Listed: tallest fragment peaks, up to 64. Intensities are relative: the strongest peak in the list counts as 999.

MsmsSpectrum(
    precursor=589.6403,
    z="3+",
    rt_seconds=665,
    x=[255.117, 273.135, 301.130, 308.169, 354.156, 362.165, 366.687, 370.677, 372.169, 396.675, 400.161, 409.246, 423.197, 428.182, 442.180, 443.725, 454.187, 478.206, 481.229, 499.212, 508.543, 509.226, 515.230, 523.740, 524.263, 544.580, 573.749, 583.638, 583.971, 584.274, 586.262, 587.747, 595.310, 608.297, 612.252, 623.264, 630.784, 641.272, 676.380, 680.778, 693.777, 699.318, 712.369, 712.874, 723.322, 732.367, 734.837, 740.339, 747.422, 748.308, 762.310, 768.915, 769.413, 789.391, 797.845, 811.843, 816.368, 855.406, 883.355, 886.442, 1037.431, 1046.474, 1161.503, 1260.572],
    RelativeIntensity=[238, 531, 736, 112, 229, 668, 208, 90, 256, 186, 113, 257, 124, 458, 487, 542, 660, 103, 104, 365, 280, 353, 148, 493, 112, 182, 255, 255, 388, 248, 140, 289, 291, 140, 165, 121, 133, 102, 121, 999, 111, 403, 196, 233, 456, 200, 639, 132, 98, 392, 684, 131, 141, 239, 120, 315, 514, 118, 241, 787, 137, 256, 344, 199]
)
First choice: ETISQKGEFAYTHKK
Estimated probability: 90%
Other contenders: none
Mods: none
Elemental formula: C79H123N21O25
Matched intensity: 9%
Taxon: Myxococcus xanthus
Residues the ladder does not order: E1-T2, S4-F9, Y11-K15
Peaks accounted for:
ion	m/z
y5	676.380
y6	747.422
y12^2	712.369
y13^2	768.915
b8-18	855.406
precursor-18^3	583.638
precursor-17^3	583.971
y12^2 isotope	712.874
y13^2 isotope	769.413

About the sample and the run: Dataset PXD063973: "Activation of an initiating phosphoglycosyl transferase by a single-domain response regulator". The analysed material came from Myxococcus xanthus DK 1622. Sample conditions: strain: DK1622 background; material: cells. Proteins were cut into peptides with trypsin. Recorded with HCD fragmentation (instrument: Orbitrap Exploris 480).